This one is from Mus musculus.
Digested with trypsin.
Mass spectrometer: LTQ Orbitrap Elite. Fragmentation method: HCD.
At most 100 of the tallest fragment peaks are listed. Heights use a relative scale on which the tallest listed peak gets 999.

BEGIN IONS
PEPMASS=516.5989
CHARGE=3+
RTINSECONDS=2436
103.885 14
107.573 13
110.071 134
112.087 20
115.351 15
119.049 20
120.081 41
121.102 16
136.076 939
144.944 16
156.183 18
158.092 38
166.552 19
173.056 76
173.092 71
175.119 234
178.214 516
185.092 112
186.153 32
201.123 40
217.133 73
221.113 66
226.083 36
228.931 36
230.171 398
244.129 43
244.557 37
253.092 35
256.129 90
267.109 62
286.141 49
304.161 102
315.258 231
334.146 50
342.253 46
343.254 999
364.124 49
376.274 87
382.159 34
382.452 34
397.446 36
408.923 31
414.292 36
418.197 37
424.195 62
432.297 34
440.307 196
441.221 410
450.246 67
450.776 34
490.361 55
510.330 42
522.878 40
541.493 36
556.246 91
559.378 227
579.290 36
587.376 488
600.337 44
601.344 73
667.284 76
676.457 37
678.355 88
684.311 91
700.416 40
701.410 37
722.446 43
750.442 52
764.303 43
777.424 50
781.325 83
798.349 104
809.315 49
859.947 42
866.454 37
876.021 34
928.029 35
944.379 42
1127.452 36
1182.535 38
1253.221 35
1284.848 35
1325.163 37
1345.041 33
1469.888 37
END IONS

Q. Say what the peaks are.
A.
175.119 y1 +R
304.161 y2 +E
441.221 y3 +H
221.113 y3^2
556.246 y4 +D
684.311 y5 +Q
798.349 y6 +N
343.254 b1 +[TMT6plex]-L
440.307 b2 +P
587.376 b3 +F
750.442 b4 +Y
158.092 y1-NH3
424.195 y3-NH3
667.284 y5-NH3
334.146 y5-NH3^2
781.325 y6-NH3
944.379 y7-NH3
315.258 a1
559.378 a3
722.446 a4
253.092 int DH
267.109 int HE
110.071 imm(H)
112.087 imm(R-NH3)
120.081 imm(F)
136.076 imm(Y)
230.171 intact tag

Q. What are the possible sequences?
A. [TMT6plex]-LPFYNQDHER
ID confidence: 99%

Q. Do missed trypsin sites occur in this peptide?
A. None were missed.

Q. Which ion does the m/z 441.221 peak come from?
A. m/z: 441.221 | Ion: y3 | Description: the last 3 residues (HER), charge 1+